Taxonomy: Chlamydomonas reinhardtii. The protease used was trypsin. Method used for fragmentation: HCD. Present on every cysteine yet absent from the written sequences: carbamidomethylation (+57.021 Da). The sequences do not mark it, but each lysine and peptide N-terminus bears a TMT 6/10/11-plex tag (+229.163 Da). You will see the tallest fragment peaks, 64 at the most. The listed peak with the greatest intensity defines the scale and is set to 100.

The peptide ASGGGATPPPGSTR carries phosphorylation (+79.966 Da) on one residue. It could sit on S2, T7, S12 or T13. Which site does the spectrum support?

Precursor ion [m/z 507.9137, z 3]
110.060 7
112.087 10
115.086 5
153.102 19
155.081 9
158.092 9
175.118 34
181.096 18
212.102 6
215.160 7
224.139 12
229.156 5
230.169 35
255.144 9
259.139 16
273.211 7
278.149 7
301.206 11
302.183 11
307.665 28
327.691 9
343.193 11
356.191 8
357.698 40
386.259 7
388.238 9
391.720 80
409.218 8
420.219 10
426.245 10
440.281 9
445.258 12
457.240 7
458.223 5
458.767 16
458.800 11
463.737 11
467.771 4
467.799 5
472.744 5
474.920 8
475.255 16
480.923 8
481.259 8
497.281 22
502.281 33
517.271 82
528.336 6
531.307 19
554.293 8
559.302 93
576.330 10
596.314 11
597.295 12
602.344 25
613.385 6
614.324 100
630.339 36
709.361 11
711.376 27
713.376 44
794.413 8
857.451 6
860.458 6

Answer: T7 (ASGGGAT(+79.97)PPPGSTR). Evidence: b4 at 502.281, b5 at 559.302 and b6 at 630.339. Fits T7. Does not fit S2. The ion evidence from y6++ at 307.665, y5 at 517.271 and y6 at 614.324 matches a modified T7 and not a modification on S12. The ions y6++ at 307.665, y5 at 517.271 and y6 at 614.324 fit T7 and not T13.

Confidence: near certain, 99%
Marked peaks: 175.118: y1 | 420.219: y4 | 517.271: y5 | 259.139: y5++ | 614.324: y6 | 307.665: y6++ | 711.376: y7 | 356.191: y7++ | 301.206: b1 | 388.238: b2 | 445.258: b3 | 502.281: b4 | 559.302: b5 | 630.339: b6 | 158.092: y1-NH3 | 596.314: y6-H2O | 597.295: y6-NH3 | 794.413: y8-H3PO4 | 713.376: b7-H3PO4 | 273.211: a1 | 531.307: a5 | 602.344: a6 | 475.255: prec-H3PO4+++ | 155.081: internal PG | 112.087: immonium R-NH3 | 230.169: whole tag